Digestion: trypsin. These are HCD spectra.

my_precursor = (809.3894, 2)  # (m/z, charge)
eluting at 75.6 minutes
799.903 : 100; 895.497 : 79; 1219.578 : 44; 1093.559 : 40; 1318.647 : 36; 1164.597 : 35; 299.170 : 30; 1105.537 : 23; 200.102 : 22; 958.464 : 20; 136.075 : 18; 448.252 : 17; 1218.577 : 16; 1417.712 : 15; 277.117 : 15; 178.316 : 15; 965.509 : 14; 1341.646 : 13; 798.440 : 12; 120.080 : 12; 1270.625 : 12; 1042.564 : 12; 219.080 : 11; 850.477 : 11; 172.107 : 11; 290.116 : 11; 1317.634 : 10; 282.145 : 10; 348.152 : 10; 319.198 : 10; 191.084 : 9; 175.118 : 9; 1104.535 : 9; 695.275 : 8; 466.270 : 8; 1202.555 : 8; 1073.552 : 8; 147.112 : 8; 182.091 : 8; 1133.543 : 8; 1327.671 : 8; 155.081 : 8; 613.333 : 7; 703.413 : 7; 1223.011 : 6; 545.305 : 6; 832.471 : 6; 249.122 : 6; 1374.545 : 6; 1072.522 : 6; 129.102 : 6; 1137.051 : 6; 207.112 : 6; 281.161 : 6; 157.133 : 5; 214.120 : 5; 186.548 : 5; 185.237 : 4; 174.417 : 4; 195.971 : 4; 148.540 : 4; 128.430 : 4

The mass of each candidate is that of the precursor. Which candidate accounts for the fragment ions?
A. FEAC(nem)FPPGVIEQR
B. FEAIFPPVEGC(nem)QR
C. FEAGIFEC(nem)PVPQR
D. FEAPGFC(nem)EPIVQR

It's A: FEAC(nem)FPPGVIEQR. Per candidate, the matched b and y ions number 10 for A, 5 for B, 5 for C and 5 for D.

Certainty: near certain
Assignments:
175.118 → y1
545.305 → y4
798.440 → y7
895.497 → y8
448.252 → y8^2
1042.564 → y9
1270.625 → y10
1341.646 → y11
277.117 → b2
348.152 → b3
249.122 → a2
120.080 → immonium F
Another precursor seems to contribute: QAVVNFENTFFATK [z=2] - y1 147.112, b2 200.102, b3 299.170, y3 319.198, y5 613.333, y9 1104.535, y10 1218.577, y11 1317.634